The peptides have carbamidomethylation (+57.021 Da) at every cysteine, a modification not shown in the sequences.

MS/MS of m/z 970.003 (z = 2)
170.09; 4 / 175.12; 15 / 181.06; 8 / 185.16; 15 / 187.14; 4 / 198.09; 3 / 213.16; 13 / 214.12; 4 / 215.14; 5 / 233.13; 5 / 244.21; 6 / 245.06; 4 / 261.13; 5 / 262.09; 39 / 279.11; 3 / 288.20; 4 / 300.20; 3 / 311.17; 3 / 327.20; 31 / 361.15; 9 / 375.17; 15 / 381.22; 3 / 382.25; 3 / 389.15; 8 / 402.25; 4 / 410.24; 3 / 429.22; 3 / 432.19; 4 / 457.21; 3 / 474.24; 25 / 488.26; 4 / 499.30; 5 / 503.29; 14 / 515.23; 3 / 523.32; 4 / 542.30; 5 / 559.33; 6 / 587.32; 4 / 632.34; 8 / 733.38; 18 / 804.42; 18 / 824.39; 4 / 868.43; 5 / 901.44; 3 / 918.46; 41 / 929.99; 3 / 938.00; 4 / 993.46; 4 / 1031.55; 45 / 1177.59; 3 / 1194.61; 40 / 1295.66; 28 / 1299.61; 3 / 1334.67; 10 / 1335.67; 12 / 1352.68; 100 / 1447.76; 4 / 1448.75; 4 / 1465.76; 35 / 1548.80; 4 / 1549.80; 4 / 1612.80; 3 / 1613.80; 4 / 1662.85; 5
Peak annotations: y1 +R = 175.12 | y2 +L = 288.20 | y3 +N = 402.25 | y4 +T = 503.29 | y5 +E = 632.34 | y6 +T = 733.38 | y7 +A = 804.42 | y8 +N = 918.46 | y9 +L = 1031.55 | y10 +Y = 1194.61 | y11 +T = 1295.66 | y12 +G = 1352.68 | y13 +L = 1465.76 | y14 +M[+15.9949] = 1612.80 | b2 +IV = 213.16 | b3 +N = 327.20 | b4 +M[+15.9949] = 474.24 | b5 +L = 587.32 | y8-NH3 = 901.44 | y10-NH3 = 1177.59 | y12-H2O = 1334.67 | y13-H2O = 1447.76 | y14-CH4SO = 1548.80 | y15-CH4SO = 1662.85 | b4-CH4SO = 410.24 | b4-NH3 = 457.21 | b5-CH4SO = 523.32 | a2 = 185.16 | a5 = 559.33 | parent-CH4SO^2 = 938.00 | internal-VN = 214.12 | internal-M[+15.9949]L-CO = 233.13 | internal-M[+15.9949]L = 261.13 | internal-NM[+15.9949] = 262.09 | internal-VNM[+15.9949] = 361.15 | internal-NM[+15.9949]L = 375.17 | internal-NM[+15.9949]LG = 432.19 | y12-H2O+i = 1335.67 | y13-H2O+i = 1448.75 | y14-CH4SO+i = 1549.80 | y14+i = 1613.80
Assignment: IVNM[+15.9949]LGTYLNATETNLR
How sure: 0.99
PTMs: oxidation on M4
Chemical formula: C83H139N23O28S
Calculated monoisotopic mass: 1937.9881 Da
Intensity explained: 87%
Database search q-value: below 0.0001
Protein match: AP-2 complex subunit alpha (EHI_045710, A0A8U0WPP0)
Position in protein: 323-339
Protein's organism: Entamoeba histolytica
Observed mass: 1937.991 Da

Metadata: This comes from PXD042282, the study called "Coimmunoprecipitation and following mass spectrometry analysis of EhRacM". Source organism: Entamoeba histolytica HM-1:IMSS. Experimental condition: strain: HM-1:IMSS; material: trophozoites; genotype: HA-EhRacM overexpression; treatment: DSP crosslinking; medium: BIS medium; extract: anti-HA co-immunoprecipitation eluate. Peptides were produced with trypsin as the protease. The mass spectrometer used for acquisition was Orbitrap Fusion Lumos.